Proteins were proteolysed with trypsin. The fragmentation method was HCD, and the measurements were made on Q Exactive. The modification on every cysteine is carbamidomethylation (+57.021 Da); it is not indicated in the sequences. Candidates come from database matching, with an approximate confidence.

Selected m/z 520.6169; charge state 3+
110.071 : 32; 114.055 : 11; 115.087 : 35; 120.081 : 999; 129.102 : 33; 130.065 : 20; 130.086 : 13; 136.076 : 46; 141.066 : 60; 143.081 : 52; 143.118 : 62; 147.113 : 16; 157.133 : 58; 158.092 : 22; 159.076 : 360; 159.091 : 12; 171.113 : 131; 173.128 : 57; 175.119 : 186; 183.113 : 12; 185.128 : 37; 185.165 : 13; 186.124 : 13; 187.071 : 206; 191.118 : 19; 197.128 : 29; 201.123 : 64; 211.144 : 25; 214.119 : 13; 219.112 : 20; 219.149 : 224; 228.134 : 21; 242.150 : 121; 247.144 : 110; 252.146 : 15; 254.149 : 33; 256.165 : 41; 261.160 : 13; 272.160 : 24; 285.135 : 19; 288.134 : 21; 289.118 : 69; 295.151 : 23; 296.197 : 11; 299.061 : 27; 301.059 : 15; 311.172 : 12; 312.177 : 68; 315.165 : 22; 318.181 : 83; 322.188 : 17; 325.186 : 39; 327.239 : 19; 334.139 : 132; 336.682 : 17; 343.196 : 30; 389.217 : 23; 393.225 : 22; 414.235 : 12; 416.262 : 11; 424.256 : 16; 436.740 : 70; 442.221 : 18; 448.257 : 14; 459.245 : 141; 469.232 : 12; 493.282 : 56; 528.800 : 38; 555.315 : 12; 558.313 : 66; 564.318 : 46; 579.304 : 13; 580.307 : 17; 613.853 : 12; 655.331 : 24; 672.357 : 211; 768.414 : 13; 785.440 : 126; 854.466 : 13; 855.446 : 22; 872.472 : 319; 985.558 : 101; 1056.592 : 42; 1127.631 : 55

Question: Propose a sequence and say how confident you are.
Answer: DAFVAALSLNVFHR [99%]

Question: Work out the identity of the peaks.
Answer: immonium F (120.081), a2 (159.076), y7 (872.472), FV-CO internal (219.149), y5 (672.357), b2 (187.071), y1 (175.119), y3 (459.245), b3 (334.139), VA internal (171.113), y6 (785.440), VAA internal (242.150), FV internal (247.144), y8 (985.558), AFV internal (318.181), y7(2+) (436.740), y2 (312.177), y4 (558.313), LS internal (201.123), VA-CO internal (143.118), AL-CO internal (157.133), LS-CO internal (173.128), y8(2+) (493.282), y10 (1127.631), AA internal (143.081), y10(2+) (564.318), y9 (1056.592), AAL internal (256.165), y9(2+) (528.800), AL internal (185.128), AA-CO internal (115.087), ALS-H2O internal (254.149), immonium H (110.071), AALS internal (343.196), ALS internal (272.160), y5-NH3 (655.331), y2-NH3 (295.151), AFVA internal (389.217), SLN internal (315.165), y1-NH3 (158.092), y7-NH3 (855.446), y6(2+) (393.225), LN internal (228.134), AF internal (219.112), FH internal (285.135), AF-CO internal (191.118), y3-NH3 (442.221), y5(2+) (336.682), NV-CO internal (186.124), y6-NH3 (768.414), y7-H2O (854.466), NV internal (214.119), y10-H2O(2+) (555.315), LS-H2O internal (183.113), y11(2+) (613.853), SLNV internal (414.235)

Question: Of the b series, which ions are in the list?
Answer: b2 and b3.

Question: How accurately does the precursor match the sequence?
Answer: m/z (calc) = 520.6158; error = +2.1 ppm.

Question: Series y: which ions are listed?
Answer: y1, y2, y3, y4, y5, y6, y7, y8, y9, y10 and y11.